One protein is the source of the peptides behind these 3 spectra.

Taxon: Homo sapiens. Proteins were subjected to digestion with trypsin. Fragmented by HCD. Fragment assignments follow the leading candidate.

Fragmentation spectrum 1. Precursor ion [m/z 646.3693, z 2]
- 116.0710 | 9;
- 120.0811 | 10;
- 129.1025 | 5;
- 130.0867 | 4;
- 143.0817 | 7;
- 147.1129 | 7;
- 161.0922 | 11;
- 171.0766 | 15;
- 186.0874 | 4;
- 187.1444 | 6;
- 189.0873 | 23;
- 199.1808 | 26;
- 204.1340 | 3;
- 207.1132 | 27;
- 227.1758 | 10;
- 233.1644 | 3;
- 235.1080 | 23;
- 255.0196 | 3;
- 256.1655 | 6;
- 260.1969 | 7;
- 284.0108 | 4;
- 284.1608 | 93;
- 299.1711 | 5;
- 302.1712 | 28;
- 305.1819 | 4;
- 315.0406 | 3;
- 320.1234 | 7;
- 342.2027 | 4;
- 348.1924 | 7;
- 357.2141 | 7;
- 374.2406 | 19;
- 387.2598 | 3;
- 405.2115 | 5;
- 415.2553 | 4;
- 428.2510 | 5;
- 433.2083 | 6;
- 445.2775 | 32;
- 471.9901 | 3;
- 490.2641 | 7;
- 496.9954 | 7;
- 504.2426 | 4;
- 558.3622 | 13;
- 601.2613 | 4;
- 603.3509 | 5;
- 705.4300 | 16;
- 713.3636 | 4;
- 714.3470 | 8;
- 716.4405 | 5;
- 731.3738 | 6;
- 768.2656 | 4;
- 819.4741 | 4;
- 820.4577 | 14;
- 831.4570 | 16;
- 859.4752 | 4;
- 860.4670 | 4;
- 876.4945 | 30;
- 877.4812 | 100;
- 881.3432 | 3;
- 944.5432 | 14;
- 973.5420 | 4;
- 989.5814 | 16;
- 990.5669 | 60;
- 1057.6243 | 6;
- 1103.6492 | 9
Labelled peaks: 147.1129: y1, 260.1969: y2, 374.2406: y3, 445.2775: y4, 558.3622: y5, 705.4300: y6, 820.4577: y7, 877.4812: y8, 990.5669: y9, 1103.6492: y10, 189.0873: b2, 302.1712: b3, 415.2553: b4, 129.1025: y1-18, 130.0867: y1-17, 357.2141: y3-17, 428.2510: y4-17, 973.5420: y9-17, 171.0766: b2-18, 284.1608: b3-18, 161.0922: a2, 387.2598: a4, 186.0874: internal AN, 199.1808: internal II-28, 227.1758: internal II, 299.1711: internal IAN, 320.1234: internal GN(+0.98)F, 433.2083: internal IGN(+0.98)F, 120.0811: imm(F)
Candidate peptides: {"STIIGN(+0.98)FIANLK": "99%"}

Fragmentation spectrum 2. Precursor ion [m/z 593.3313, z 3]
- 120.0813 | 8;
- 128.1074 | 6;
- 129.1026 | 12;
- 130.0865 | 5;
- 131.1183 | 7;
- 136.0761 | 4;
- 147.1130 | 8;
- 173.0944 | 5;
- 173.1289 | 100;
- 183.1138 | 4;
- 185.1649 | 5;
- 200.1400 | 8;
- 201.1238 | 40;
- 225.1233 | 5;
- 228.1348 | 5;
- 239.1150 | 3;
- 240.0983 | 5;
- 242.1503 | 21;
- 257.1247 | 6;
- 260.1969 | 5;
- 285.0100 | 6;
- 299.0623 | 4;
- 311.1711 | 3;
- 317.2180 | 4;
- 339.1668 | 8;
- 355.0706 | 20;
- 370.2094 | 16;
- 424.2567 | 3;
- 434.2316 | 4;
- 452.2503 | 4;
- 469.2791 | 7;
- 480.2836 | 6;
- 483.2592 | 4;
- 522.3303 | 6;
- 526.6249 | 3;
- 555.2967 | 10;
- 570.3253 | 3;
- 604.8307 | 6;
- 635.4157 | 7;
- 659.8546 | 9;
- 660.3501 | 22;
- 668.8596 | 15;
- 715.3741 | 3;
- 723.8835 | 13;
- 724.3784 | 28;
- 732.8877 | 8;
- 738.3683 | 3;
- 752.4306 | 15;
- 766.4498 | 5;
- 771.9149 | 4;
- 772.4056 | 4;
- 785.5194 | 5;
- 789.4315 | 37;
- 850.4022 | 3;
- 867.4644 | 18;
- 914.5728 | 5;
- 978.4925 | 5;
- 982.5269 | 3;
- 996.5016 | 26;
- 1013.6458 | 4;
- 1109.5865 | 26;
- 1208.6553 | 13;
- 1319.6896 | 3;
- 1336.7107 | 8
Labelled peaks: 147.1130: y1, 260.1969: y2, 317.2180: y3, 480.2836: y4, 752.4306: y7, 867.4644: y8, 434.2316: y8^2+, 996.5016: y9, 1109.5865: y10, 555.2967: y10^2+, 1208.6553: y11, 604.8307: y11^2+, 1336.7107: y12, 668.8596: y12^2+, 732.8877: y13^2+, 789.4315: y14^2+, 526.6249: y14^3+, 201.1238: b2, 570.3253: b5, 129.1026: y1-18, 130.0865: y1-17, 978.4925: y9-18, 1319.6896: y12-17, 659.8546: y12-18^2+, 660.3501: y12-17^2+, 723.8835: y13-18^2+, 724.3784: y13-17^2+, 183.1138: b2-18, 424.2567: b4-18, 173.1289: a2, 200.1400: internal QV-28, 228.1348: internal QV, 242.1503: internal LQ, 257.1247: internal QQ, 370.2094: internal LQQ, 469.2791: internal VLQQ, 136.0761: imm(Y)
Candidate peptides: {"TVLQQVIEDGSKYGLK": "99%"}

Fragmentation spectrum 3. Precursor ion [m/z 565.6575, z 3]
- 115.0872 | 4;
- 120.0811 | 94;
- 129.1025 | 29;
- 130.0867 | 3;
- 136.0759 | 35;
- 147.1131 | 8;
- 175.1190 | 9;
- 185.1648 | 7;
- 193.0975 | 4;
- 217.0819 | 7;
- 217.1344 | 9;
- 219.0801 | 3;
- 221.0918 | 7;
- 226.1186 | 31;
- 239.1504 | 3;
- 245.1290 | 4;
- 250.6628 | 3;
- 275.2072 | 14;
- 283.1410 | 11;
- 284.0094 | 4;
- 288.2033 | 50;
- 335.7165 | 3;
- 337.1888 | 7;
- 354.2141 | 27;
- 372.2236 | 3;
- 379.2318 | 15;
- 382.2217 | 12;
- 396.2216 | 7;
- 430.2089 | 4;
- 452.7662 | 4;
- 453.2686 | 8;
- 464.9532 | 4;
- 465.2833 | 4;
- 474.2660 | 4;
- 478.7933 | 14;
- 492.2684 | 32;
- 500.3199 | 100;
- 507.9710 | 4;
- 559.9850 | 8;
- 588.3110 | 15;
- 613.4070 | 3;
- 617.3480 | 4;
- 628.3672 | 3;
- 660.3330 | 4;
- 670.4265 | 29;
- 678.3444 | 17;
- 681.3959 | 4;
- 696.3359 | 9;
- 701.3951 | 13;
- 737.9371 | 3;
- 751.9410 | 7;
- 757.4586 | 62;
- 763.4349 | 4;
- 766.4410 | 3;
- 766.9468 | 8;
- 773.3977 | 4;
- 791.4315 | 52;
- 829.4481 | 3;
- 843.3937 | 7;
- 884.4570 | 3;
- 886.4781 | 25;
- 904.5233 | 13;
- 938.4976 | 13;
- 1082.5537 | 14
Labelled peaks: 147.1131: y1, 275.2072: y2, 500.3199: y4, 250.6628: y4^2+, 613.4070: y5, 670.4265: y6, 335.7165: y6^2+, 757.4586: y7, 379.2318: y7^2+, 904.5233: y8, 452.7662: y8^2+, 617.3480: y11^2+, 681.3959: y12^2+, 737.9371: y13^2+, 766.4410: y14^2+, 221.0918: b2, 678.3444: b6, 791.4315: b7, 396.2216: b7^2+, 938.4976: b8, 1082.5537: b10, 129.1025: y1-18, 130.0867: y1-17, 660.3330: b6-18, 193.0975: a2, 763.4349: a7, 559.9850: p-17^3+, 217.0819: internal SE, 226.1186: internal PQ, 354.2141: internal PQK, 120.0811: imm(F), 136.0759: imm(Y)
Candidate peptides: {"YGLKSELFSGLPQKK": "99%"}

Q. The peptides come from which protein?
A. Probable arginine--tRNA ligase, mitochondrial (RARS2, Q5T160).

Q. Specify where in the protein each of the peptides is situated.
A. TVLQQVIEDGSKYGLK (100-115), YGLKSELFSGLPQKK (112-126), STIIGNFIANLK (147-158).

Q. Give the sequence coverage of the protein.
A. 7% coverage, from 39 of 578 residues.